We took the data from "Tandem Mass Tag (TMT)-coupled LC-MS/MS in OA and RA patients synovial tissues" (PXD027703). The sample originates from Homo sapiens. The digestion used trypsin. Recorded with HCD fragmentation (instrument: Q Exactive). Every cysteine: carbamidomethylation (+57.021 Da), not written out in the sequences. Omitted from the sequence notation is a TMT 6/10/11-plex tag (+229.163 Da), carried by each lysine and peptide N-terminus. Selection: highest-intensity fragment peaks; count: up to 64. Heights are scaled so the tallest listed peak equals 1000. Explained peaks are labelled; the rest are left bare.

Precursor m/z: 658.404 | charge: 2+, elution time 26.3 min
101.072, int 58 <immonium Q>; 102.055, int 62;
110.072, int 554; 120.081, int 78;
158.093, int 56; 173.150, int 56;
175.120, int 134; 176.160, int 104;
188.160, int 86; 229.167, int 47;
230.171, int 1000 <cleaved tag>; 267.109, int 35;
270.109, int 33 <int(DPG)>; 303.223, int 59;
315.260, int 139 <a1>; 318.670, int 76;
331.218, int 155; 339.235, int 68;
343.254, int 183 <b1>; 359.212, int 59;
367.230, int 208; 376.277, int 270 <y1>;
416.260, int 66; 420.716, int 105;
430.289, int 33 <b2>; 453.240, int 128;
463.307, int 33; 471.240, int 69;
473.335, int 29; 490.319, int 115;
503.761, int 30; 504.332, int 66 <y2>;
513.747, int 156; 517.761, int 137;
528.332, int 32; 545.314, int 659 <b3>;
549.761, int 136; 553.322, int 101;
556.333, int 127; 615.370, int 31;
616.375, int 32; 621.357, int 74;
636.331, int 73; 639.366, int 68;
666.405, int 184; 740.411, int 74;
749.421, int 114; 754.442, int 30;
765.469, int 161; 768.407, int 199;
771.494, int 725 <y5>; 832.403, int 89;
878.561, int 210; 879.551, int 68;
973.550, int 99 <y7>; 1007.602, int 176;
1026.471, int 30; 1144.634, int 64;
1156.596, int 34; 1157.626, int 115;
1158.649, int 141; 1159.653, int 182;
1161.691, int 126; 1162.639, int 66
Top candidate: ISDPGLQK 95%
PTMs: only the fixed ones; Elemental formula: C53[13C]8H104N12[15N]2O17; Calculated monoisotopic mass: 1314.7913 Da; Intensity explained: 38%; Protein match: Vinculin (VCL, P18206); Taxon: Homo sapiens